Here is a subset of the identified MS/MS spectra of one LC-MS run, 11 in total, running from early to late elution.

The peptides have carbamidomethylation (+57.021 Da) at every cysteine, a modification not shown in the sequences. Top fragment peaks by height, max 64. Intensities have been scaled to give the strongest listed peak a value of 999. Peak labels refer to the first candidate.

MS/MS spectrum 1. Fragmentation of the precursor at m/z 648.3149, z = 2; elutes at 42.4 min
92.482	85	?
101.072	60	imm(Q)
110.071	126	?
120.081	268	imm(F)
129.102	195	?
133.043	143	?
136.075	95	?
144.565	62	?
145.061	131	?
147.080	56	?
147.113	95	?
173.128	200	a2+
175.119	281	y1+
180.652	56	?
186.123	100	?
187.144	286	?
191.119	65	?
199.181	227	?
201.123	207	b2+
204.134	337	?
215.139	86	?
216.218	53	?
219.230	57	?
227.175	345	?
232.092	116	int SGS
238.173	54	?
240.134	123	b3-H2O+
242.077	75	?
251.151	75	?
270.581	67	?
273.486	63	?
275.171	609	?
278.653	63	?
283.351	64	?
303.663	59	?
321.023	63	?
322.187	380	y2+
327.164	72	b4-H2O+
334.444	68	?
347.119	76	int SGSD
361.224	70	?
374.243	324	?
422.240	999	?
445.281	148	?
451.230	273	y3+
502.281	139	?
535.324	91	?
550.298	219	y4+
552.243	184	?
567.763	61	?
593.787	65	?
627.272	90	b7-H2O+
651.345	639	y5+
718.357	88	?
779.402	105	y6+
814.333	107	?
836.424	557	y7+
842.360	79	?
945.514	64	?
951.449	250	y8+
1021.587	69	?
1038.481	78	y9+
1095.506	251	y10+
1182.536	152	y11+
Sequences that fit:
#1 LSGSDGQTVEFR: 99%
Formula: C54H86N16O21
Intensity explained: 41%
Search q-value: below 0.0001

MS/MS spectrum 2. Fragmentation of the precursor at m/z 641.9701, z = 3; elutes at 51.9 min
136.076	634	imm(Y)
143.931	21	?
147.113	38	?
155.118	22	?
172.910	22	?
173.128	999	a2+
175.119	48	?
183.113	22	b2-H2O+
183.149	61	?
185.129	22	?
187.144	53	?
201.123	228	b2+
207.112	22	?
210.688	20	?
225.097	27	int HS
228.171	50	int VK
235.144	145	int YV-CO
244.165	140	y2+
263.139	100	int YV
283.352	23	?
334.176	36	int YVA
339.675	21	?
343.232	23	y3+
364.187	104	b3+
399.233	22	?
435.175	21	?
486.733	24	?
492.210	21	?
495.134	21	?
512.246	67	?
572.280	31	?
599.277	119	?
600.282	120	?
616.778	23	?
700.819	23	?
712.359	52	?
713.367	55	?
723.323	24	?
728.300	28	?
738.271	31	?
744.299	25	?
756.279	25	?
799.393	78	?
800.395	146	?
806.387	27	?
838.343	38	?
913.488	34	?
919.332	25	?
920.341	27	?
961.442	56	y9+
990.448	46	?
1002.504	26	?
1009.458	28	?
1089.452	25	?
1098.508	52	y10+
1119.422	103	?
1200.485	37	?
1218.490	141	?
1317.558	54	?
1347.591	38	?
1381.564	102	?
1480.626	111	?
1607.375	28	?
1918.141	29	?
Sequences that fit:
#1 SLYVAEYHSESGEEVKP: 90%
Formula: C85H126N20O31
Intensity explained: 54%
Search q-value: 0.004

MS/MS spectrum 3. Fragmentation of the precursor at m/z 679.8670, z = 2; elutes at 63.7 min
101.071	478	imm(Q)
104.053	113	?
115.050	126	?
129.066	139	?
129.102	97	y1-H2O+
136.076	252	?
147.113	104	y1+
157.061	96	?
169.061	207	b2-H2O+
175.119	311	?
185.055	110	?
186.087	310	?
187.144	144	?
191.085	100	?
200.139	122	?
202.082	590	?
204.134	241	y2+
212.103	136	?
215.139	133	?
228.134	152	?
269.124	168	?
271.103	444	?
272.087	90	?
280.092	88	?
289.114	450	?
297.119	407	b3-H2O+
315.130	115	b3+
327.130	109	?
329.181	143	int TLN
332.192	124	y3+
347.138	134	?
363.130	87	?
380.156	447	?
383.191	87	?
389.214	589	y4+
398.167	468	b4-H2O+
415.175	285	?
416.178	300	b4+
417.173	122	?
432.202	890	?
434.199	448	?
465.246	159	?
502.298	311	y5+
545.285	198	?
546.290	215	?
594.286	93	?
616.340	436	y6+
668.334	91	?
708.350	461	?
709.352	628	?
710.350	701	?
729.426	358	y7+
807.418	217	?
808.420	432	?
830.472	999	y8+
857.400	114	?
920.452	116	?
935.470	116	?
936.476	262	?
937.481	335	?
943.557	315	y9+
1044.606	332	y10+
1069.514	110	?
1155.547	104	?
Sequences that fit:
#1 EGQTITLNIGQGK: 99%
Formula: C57H99N17O21
Intensity explained: 35%
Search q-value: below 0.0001
Protein match: Adaptin ear-binding coat-associated protein 1 (necap1, A0A8P4GC26)

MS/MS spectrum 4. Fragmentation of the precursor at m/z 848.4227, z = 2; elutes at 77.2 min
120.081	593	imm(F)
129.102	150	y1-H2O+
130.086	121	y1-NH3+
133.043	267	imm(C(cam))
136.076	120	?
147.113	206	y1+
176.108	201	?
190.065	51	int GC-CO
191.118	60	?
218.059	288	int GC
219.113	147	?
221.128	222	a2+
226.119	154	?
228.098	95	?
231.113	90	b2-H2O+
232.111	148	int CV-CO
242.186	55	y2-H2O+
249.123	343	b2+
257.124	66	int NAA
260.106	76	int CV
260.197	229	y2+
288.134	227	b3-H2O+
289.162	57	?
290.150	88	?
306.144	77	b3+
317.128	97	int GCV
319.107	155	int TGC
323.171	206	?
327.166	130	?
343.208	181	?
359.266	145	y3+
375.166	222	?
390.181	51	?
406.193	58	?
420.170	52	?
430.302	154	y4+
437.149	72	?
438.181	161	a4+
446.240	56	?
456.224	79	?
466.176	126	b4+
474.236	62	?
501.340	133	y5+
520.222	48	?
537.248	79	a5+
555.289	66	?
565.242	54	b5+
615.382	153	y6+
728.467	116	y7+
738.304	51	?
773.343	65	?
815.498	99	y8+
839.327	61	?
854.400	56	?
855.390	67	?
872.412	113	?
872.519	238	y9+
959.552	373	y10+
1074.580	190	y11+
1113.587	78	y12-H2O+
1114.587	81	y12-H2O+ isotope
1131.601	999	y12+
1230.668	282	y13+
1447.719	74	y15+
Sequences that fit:
#1 FTGCVGDSGSLNAAVLK: 99%
Formula: C72H118N20O25S
Intensity explained: 73%
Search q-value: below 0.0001
Protein match: C1q domain-containing protein (LOC127368400, A0A8P4KRU9)

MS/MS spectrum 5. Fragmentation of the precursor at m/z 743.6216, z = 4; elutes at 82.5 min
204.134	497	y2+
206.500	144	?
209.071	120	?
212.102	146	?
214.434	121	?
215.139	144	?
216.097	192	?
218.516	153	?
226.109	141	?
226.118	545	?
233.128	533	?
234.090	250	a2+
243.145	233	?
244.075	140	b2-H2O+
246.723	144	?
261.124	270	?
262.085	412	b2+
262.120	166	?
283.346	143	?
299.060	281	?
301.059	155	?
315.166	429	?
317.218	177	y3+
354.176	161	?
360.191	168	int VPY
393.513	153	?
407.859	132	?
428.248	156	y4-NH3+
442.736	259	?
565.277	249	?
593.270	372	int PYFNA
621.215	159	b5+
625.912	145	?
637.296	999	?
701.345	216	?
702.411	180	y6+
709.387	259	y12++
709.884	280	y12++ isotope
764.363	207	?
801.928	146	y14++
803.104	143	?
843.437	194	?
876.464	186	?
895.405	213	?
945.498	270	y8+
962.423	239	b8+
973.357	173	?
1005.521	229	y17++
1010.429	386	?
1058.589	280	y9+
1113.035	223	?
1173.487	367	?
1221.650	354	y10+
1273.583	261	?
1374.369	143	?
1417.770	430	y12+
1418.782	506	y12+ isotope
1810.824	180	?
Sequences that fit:
#1 CTTEENKVPYFNAPVYLENKEQIGK: 90%
Formula: C132H203N33O43S
Intensity explained: 38%
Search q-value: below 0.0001
Protein match: H/ACA ribonucleoprotein complex subunit (gar1, A0A8P4GJU3)
Probable co-eluting peptide: SNLYDMEASMAAGK, charge 2, m/z 744.33; its peaks: 315.166 [b3+]; 764.363 [y8+]; 895.405 [y9+]; 1010.429 [y10+]; 1173.487 [y11+]

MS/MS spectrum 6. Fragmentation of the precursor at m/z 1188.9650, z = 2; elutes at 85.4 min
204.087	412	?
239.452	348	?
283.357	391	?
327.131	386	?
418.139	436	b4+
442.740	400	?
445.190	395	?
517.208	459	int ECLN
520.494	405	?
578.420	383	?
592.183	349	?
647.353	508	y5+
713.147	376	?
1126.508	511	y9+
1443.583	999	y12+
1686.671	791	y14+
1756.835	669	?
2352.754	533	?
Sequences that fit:
#1 AGCECLNESDDCGFDNCLIK: 90%
Formula: C93H145N27O38S4
Intensity explained: 42%
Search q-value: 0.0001
Protein match: Thioredoxin-like protein 1 (txnl1, A0A8C4DQ79)

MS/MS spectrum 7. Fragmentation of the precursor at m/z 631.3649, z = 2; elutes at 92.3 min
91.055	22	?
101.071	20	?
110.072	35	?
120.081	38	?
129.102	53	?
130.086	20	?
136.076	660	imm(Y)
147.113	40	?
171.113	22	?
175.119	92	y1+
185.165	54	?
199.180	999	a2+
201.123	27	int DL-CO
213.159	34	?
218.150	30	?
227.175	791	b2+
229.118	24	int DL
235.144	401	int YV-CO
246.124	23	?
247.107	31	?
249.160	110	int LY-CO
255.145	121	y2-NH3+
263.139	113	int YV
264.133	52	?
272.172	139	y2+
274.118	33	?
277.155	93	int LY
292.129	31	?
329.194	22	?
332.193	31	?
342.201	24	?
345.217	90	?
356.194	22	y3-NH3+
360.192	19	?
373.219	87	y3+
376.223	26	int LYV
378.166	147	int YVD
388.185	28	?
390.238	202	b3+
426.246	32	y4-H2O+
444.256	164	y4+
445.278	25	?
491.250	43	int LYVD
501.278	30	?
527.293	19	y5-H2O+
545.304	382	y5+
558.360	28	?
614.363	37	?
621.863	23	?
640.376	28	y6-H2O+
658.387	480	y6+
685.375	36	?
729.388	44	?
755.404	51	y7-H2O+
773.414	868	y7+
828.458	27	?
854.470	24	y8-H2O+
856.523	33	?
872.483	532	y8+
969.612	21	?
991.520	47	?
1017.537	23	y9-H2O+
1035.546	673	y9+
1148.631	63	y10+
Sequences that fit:
#1 ILYVDLTATPR: 90%
Formula: C58H96N14O17
Intensity explained: 87%
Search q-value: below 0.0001

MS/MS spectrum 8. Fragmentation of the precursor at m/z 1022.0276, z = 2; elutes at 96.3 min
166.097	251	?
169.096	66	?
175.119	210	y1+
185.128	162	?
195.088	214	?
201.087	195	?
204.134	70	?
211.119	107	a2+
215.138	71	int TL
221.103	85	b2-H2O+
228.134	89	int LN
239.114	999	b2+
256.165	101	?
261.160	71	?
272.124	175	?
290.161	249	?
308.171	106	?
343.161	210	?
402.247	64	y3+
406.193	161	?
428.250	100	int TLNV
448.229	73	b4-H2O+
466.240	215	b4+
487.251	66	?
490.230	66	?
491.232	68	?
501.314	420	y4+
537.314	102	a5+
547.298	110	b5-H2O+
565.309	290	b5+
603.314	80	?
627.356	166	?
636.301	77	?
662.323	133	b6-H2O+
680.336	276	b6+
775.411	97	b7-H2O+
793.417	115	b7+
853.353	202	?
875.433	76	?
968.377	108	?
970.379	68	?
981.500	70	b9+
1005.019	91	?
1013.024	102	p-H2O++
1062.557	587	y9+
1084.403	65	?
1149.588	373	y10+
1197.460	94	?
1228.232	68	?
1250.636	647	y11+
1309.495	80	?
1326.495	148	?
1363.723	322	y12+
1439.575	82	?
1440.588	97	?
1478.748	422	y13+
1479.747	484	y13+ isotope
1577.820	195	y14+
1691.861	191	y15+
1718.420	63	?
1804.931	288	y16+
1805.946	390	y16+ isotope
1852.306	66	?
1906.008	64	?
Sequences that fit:
#1 HTLNVDITSPTFTDVNLR: 99%
Formula: C89H143N25O30
Intensity explained: 66%
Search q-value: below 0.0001
Protein match: Vitellogenin domain-containing protein (apobb.1, A0A8C4GX89)

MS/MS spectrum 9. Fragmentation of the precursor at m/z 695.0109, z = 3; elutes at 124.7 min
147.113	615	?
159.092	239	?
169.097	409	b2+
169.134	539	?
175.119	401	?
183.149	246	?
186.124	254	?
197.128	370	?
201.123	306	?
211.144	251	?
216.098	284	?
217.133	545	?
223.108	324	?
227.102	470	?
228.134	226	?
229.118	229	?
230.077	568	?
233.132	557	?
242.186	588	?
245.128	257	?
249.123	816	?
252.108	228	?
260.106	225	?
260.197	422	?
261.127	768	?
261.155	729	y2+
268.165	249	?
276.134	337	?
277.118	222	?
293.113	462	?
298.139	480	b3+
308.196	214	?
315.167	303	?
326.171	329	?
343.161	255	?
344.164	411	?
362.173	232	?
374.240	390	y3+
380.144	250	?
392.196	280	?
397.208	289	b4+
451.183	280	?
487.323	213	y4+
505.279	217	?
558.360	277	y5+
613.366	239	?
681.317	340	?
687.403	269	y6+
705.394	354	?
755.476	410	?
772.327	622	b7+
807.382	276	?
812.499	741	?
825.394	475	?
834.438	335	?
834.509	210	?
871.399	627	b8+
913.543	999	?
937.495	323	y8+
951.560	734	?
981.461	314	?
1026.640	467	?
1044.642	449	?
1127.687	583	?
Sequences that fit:
#1 APEVSQCVFQSYEAILKN: 99%
Formula: C92H143N23O30S
Intensity explained: 18%
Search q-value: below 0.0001
Protein match: AP complex subunit beta (ap1b1, A0A8C4IGX0)

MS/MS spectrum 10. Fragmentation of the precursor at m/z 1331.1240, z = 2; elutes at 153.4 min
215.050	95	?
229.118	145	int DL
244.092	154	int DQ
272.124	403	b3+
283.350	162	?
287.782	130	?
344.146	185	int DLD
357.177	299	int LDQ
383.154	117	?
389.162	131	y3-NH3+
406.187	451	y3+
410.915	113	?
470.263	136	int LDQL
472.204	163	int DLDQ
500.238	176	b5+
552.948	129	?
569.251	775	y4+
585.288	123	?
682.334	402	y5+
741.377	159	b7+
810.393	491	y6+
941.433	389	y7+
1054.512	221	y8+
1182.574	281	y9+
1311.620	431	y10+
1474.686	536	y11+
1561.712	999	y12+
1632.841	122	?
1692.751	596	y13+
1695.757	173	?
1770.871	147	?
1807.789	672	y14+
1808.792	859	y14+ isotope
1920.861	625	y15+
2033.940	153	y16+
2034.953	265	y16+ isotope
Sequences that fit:
#1 GVDLDQLLDMSYEQLMQLYCAR: 99%
Formula: C114H181N29O38S3
Intensity explained: 89%
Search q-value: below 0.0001

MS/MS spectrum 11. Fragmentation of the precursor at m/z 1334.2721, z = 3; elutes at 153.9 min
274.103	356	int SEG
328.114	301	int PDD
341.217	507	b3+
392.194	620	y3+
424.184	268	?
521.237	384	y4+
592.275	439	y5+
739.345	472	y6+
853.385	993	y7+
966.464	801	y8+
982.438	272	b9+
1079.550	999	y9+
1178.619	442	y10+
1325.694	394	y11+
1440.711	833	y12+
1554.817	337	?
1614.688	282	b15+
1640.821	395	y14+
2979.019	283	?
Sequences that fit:
#1 NILPDDGEQSEGTEEMTGDINDSIDFVLLNFAEMNK: 90%
Formula: C169H262N42O66S2
Intensity explained: 91%
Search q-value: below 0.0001
Protein match: Vacuolar protein sorting-associated protein 35 (vps35, A0A8P4KKY5)

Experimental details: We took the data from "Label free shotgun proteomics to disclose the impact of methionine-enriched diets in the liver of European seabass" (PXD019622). Biological source: Dicentrarchus labrax. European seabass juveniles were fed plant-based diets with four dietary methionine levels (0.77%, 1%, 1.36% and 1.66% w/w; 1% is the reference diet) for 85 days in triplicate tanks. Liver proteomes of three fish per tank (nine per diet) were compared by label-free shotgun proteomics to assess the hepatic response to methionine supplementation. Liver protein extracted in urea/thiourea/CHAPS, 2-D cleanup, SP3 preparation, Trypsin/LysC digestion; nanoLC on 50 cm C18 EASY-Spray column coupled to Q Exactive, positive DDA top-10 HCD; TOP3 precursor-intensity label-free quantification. Recorded for this sample: material: liver; time: 85 days of feeding. The sample was digested using trypsin. The measurements were made on Q Exactive.